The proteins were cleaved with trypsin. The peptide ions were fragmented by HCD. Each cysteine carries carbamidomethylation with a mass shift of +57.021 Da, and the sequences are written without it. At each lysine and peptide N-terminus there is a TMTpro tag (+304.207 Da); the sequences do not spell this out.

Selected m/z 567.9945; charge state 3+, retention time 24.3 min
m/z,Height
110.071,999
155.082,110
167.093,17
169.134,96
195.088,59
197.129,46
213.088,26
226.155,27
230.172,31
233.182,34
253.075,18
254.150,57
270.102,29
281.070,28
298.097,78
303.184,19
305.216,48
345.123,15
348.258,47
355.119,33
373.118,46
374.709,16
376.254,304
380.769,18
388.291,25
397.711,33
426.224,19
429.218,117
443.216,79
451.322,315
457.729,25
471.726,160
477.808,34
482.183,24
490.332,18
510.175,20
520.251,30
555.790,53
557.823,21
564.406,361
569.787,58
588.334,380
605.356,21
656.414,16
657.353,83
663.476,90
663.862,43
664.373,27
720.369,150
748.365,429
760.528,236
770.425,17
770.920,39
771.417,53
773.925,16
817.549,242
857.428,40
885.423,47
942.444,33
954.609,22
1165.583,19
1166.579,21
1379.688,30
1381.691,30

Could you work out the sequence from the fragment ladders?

Charge 3+ and m/z 567.9945 put the neutral mass of the precursor at 1700.962 Da.

y ladder from the C-terminus, baseline water + proton = 19.018:
y1 451.322: +432.304 = K(+304.21)
y2 564.406: +113.084 = L/I
y3 663.476: +99.070 = V
y4 760.528: +97.052 = P
y5 817.549: +57.021 = G
y6 954.609: +137.060 = H
Gap from the last y ion to MH+: 747.36 = an unresolved gap

b ladder from the N-terminus, baseline proton = 1.007:
b1 376.254: +375.247 = A with the terminal +304.21
b3 588.334: +212.080 = a gap that could be D + P
b4 748.365: +160.031 = C(+57.02)
b5 885.423: +137.058 = H
b6 942.444: +57.021 = G

The steps fix A[212.080 Da]CHGPVLK, where a mass stands for residues that they leave open. L = Leu or Ile.

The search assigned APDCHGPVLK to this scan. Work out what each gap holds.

- PD: calculated 212.080, observed 212.080
Whole peptide: calculated 1700.953 Da, measured 1700.962.

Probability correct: 0.99
Annotation: Imm-H 110.071; int GP 155.082; int HG-CO 167.093; int PV-CO 169.134; int HG 195.088; int PV 197.129; int PD 213.088; int GPV 254.150; int CH-CO 270.102; int CH 298.097; cleaved tag 305.216; a1+ 348.258; int CHG 355.119; int PDC 373.118; b1+ 376.254; y4++ 380.769; b5++ 443.216; y1+ 451.322; b6++ 471.726; y6++ 477.808; int PDCH 510.175; b7++ 520.251; y7++ 557.823; y2+ 564.406; b8++ 569.787; b3+ 588.334; y3+ 663.476; y9++ 663.862; a4+ 720.369; b4+ 748.365; y4+ 760.528; y5+ 817.549; a5+ 857.428; b5+ 885.423; b6+ 942.444; y6+ 954.609